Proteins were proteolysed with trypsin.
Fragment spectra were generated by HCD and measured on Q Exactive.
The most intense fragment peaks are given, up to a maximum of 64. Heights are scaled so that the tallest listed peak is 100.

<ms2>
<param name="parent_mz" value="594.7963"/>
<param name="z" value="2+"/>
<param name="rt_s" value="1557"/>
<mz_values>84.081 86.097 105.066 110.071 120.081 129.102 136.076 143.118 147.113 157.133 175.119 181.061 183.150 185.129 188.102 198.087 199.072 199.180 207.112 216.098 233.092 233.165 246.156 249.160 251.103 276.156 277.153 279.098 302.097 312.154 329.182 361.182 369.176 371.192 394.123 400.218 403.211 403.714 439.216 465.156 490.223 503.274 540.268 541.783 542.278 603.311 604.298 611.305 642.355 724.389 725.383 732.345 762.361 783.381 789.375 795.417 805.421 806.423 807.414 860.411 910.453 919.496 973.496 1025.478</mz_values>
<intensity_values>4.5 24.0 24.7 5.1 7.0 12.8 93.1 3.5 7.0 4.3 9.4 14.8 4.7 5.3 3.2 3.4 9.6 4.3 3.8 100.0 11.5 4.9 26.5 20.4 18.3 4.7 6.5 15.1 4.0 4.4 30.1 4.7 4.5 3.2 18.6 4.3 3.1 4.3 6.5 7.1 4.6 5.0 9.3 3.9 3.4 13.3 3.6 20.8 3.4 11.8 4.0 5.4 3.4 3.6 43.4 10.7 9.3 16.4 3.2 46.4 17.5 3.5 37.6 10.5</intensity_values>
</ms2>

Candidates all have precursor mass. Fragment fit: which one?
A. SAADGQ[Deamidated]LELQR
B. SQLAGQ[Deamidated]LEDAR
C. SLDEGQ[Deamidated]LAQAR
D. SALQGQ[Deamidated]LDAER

Chosen: B (SQLAGQ[Deamidated]LEDAR).

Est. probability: 99%
Fragment annotation:
imm L/I	86.097
internal LA-28	157.133
y1	175.119
internal LA	185.129
a2	188.102
b2-18	198.087
b2-17	199.072
b2	216.098
y2	246.156
b3-17	312.154
b3	329.182
y3	361.182
internal LAGQ[Deamidated]	371.192
b4	400.218
y4	490.223
y10-18^2+	542.278
y5	603.311
y6	732.345
y7	789.375
y8	860.411
y9	973.496